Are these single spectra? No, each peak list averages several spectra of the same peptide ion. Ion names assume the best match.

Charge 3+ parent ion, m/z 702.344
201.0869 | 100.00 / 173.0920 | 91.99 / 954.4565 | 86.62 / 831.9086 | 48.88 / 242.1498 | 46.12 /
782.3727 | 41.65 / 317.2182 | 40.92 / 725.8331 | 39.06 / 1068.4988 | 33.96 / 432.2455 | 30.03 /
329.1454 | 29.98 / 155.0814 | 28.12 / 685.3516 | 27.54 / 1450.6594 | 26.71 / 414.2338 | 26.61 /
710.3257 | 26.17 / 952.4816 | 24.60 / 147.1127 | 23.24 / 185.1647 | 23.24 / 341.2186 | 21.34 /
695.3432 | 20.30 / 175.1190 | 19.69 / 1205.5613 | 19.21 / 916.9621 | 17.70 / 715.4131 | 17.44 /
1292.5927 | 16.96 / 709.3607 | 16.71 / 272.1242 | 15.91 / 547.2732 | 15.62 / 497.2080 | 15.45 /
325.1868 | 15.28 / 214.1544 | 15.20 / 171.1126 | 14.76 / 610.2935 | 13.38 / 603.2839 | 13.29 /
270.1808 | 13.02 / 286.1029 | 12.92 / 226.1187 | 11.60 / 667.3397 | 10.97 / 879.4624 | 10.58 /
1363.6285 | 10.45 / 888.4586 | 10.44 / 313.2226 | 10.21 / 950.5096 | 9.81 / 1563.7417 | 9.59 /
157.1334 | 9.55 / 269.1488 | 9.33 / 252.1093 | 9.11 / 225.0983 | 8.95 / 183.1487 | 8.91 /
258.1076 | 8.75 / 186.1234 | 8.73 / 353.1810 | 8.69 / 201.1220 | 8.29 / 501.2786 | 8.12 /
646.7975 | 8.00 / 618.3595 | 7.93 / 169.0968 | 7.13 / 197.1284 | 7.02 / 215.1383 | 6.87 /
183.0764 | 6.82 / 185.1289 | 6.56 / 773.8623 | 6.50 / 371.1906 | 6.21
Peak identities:
m/z 201.0869: b2
m/z 173.0920: a2
m/z 954.4565: y8
m/z 242.1498: internal-AGI
m/z 317.2182: y3
m/z 432.2455: y4
m/z 329.1454: b4
m/z 414.2338: y4-H2O
m/z 147.1127: y1
m/z 341.2186: internal-AGIV
m/z 272.1242: b3
m/z 547.2732: y5
m/z 497.2080: internal-HN[Deamidated]PF
m/z 270.1808: internal-GIV
m/z 258.1076: internal-EAG
m/z 183.0764: b2-H2O
m/z 773.8623: y14-H2O^2
m/z 371.1906: internal-EAGI
Proposed peptides:
1) AEAGIVISASHN[Deamidated]PFYDN[Deamidated]GIK: 90%
Calculated monoisotopic mass: 2104.0113 Da | Cleavages seen: 8 of 19 | Source protein: Phosphoglucosamine mutase (glmM, P31120) | Residues the ladder does not order: A1-E2, I5-N12, P13-Y15, G18-I19

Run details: The sample material stems from Escherichia coli. Fragmentation mode: HCD.